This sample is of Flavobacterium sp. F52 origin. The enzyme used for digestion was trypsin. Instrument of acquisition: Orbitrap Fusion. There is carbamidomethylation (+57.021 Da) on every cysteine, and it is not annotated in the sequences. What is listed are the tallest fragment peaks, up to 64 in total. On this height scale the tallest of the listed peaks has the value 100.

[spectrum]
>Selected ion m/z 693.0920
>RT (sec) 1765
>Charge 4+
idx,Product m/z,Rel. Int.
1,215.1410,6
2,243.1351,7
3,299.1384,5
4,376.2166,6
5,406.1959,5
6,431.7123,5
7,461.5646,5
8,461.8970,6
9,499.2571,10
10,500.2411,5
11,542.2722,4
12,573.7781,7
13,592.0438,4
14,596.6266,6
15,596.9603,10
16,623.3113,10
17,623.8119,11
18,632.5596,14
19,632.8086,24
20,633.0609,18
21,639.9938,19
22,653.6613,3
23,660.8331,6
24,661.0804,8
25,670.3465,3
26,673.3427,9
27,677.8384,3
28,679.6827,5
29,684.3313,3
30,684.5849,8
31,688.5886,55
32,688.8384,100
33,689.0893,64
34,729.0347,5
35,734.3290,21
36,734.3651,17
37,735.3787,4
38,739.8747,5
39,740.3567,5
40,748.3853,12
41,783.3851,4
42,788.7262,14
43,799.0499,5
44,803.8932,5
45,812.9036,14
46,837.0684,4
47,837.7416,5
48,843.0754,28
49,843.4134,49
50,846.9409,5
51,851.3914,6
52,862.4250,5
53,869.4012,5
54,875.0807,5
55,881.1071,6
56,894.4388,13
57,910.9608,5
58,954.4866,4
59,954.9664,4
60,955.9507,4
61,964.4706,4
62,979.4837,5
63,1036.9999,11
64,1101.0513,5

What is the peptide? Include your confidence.
EIYYKDGLYELHVFHKDQDQTK (prob. 0.99)

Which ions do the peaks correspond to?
[(215.14, "a(2)"), (243.14, "b(2)"), (376.22, "y(3)"), (406.20, "b(3)"), (431.71, "y(7)^2"), (461.56, "y(11)^3"), (461.90, "y(11)^3 isotope"), (499.26, "y(12)^3"), (500.24, "y(8)^2"), (542.27, "y(13)^3"), (573.78, "y(9)^2"), (596.63, "y(14)^3"), (596.96, "y(14)^3 isotope"), (623.31, "y(10)^2"), (623.81, "y(10)^2 isotope"), (632.56, "y(20)^4"), (632.81, "y(20)^4 isotope"), (633.06, "y(20)^4 2nd isotope"), (660.83, "y(21)^4"), (661.08, "y(21)^4 isotope"), (688.59, "parent-H2O^4"), (688.84, "parent-NH3^4"), (689.09, "parent-NH3^4 isotope"), (734.33, "y(6)"), (734.37, "y(18)^3"), (739.87, "y(12)-NH3^2"), (748.39, "y(12)^2"), (788.73, "y(19)^3"), (803.89, "b(13)-NH3^2"), (812.90, "y(13)^2"), (843.08, "y(20)^3"), (843.41, "y(20)^3 isotope"), (851.39, "b(7)-H2O"), (862.43, "y(7)"), (869.40, "b(7)"), (875.08, "b(21)^3"), (894.44, "y(14)^2"), (964.47, "b(8)-H2O"), (979.48, "y(16)^2"), (1037.00, "y(17)^2"), (1101.05, "y(18)^2")]